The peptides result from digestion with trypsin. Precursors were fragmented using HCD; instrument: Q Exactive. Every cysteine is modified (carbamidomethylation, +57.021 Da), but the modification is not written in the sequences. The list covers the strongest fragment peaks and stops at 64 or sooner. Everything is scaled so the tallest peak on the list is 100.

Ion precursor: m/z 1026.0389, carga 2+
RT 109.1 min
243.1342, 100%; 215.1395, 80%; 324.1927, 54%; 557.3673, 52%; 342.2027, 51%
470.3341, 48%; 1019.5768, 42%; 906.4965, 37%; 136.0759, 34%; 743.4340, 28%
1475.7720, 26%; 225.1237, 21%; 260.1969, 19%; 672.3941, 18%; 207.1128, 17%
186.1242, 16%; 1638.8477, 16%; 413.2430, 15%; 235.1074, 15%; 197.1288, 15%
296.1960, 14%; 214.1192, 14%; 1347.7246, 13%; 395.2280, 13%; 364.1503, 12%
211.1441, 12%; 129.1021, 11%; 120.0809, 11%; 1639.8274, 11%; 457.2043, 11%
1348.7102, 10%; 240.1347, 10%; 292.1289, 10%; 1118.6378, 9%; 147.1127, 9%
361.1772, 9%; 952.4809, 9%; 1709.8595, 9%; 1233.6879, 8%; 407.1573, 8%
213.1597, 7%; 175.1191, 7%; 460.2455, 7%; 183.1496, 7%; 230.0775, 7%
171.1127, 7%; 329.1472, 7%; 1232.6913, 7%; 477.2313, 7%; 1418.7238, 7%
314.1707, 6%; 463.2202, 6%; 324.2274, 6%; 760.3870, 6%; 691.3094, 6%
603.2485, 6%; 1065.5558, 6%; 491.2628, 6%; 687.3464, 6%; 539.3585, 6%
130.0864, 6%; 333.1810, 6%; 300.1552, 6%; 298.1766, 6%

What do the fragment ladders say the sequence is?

The precursor ion at m/z 1026.0389 carries charge 2+, so its neutral mass is 2050.063 Da.

We read the y series from the C-terminus, starting from water plus a proton (19.018):
y1 147.1127: +128.0949 = K
y2 260.1969: +113.0842 = L/I
y4 470.3341: +210.1372 = a gap (could be L/I + P, in either order)
y5 557.3673: +87.0332 = S
y6 672.3941: +115.0268 = D
y7 743.4340: +71.0399 = A
y8 906.4965: +163.0625 = Y
y9 1019.5768: +113.0803 = L/I
y10 1118.6378: +99.0610 = V
y11 1232.6913: +114.0535 = N
y12 1347.7246: +115.0333 = D
y? 1475.7720: +128.0474 = a gap (could be Q, or A + G, in either order)
y? 1638.8477: +163.0757 = Y
Remaining mass between the last y ion and MH+: 412.22 = an unassigned stretch

With a proton (1.007) as the starting point, the b ladder from the N-terminus reads:
b2 243.1342: +242.1269 = a gap (could be E + L/I, or K + N, in either order)
b3 342.2027: +99.0685 = V
b4 413.2430: +71.0403 = A

Combined: {242.1269}VAY{128.0474}DNVLYADS{210.1372}LK. These steps give only the mass of each gap. Each L may be isoleucine.

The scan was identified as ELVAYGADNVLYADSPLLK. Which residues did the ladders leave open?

242.1269: EL, 242.127 by calculation
128.0474: GA, 128.059 by calculation
210.1372: PL, 210.137 by calculation
Its calculated mass is 2050.062 Da, and the precursor gives 2050.063.

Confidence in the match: 99%
What each peak is: 147.1127 (y(1)); 260.1969 (y(2)); 470.3341 (y(4)); 557.3673 (y(5)); 672.3941 (y(6)); 743.4340 (y(7)); 906.4965 (y(8)); 1019.5768 (y(9)); 1118.6378 (y(10)); 1232.6913 (y(11)); 1347.7246 (y(12)); 1475.7720 (y(14)); 1638.8477 (y(15)); 1709.8595 (y(16)); 243.1342 (b(2)); 342.2027 (b(3)); 413.2430 (b(4)); 129.1021 (y(1)-H2O); 130.0864 (y(1)-NH3); 539.3585 (y(5)-H2O); 225.1237 (b(2)-H2O); 324.1927 (b(3)-H2O); 395.2280 (b(4)-H2O); 215.1395 (a(2)); 171.1127 (int(VA)); 183.1496 (int(PL-CO)); 186.1242 (int(NV-CO)); 207.1128 (int(AY-CO)); 211.1441 (int(PL)); 213.1597 (int(LV)); 214.1192 (int(NV)); 230.0775 (int(DN)); 235.1074 (int(AY)); 292.1289 (int(AYG)); 298.1766 (int(SPL)); 324.2274 (int(PLL)); 329.1472 (int(DNV)); 407.1573 (int(YGAD)); 463.2202 (int(LYAD)); 136.0759 (imm Y); 1233.6879 (y(11) isotope)